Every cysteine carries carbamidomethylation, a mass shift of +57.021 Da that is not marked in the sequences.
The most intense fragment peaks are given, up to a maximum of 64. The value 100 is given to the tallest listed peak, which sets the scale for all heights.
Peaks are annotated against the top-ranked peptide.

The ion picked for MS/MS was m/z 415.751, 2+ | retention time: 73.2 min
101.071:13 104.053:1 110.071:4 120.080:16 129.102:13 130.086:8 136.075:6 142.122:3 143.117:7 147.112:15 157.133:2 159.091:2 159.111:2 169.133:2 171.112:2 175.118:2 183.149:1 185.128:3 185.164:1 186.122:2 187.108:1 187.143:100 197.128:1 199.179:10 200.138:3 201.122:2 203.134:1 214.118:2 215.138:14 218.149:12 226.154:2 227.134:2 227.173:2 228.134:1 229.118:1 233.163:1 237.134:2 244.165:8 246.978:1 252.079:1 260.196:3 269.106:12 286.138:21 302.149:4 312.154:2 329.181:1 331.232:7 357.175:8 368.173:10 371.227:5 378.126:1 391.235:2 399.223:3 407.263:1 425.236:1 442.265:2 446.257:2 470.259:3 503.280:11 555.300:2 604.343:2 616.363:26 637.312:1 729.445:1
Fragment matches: y1 147.112, y2 218.149, y3 331.232, y4 446.257, y5 503.280, y6 616.363, y7 729.445, b2 215.138, y1-H2O 129.102, y1-NH3 130.086, y2-H2O 200.138, y2-NH3 201.122, b2-H2O 197.128, a2 187.143, internal LG-CO 143.117, internal LA-CO 157.133, internal LG 171.112, internal LA 185.128, internal LL-CO 199.179, internal LL 227.173, internal DL 229.118, internal LGD 286.138, internal GDLA 357.175, internal LLGD 399.223
Assignment: TLLGDLAK (confidence 99%)
Modified residues: none
Formula: C37H67N9O12
Theoretical neutral mass: 829.4909 Da
Share of listed intensity explained: 68%
Cleavages seen: 7 of 7
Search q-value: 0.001

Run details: The sample was digested using trypsin. The peptide ions were fragmented by HCD; the mass spectrometer was Q Exactive.